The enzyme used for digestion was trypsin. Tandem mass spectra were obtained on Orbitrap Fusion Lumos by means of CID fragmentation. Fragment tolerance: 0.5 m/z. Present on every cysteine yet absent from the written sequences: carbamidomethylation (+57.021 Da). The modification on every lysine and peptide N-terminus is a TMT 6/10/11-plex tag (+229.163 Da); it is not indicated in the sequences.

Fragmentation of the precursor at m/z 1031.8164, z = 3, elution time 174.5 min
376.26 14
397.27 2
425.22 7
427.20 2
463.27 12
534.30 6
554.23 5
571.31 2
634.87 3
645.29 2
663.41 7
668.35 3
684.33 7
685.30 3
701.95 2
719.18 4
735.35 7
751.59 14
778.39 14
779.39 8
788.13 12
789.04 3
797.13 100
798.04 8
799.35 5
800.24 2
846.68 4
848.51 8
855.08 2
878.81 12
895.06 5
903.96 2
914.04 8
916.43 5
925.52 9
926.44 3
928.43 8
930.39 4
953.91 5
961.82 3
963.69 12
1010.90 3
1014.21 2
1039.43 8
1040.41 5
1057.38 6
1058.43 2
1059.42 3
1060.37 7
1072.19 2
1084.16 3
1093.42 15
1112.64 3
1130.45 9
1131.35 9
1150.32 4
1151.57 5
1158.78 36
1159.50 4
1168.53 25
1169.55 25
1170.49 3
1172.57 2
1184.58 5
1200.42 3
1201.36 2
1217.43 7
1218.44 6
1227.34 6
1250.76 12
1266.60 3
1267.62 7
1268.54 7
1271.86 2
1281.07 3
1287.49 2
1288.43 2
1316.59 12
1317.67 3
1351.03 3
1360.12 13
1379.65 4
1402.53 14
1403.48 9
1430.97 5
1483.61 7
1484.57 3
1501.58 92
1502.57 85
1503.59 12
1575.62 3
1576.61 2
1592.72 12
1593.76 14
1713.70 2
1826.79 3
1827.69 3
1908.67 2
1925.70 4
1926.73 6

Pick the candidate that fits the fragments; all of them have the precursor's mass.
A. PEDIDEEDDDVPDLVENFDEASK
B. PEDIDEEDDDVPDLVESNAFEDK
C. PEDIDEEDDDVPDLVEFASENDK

Candidate A. Matched ions (b and y): 26 for A, 21 for B and 21 for C.

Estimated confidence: very high, 98%
Assignments: 376.26: y1 | 463.27: y2 | 534.30: y3 | 571.31: b3 | 645.29: y4-H2O | 663.41: y4 | 684.33: b4 | 685.30: b4 isotope | 751.59: b11++ | 778.39: y5 | 779.39: y5 isotope | 788.13: y12-H2O++ | 797.13: y12++ | 799.35: b5 | 800.24: b5 isotope | 903.96: y14++ | 914.04: b14++ | 925.52: y6 | 926.44: y6 isotope | 928.43: b6 | 963.69: b15++ | 1057.38: b7 | 1058.43: b7 isotope | 1158.78: b18++ | 1168.53: y8 | 1172.57: b8 | 1267.62: y9 | 1268.54: y9 isotope | 1287.49: b9 | 1288.43: b9 isotope | 1402.53: b10 | 1403.48: b10 isotope | 1483.61: b11-H2O | 1484.57: b11-H2O isotope | 1501.58: b11 | 1502.57: b11 isotope | 1592.72: y12 | 1593.76: y12 isotope | 1713.70: b13 | 1826.79: b14 | 1827.69: b14 isotope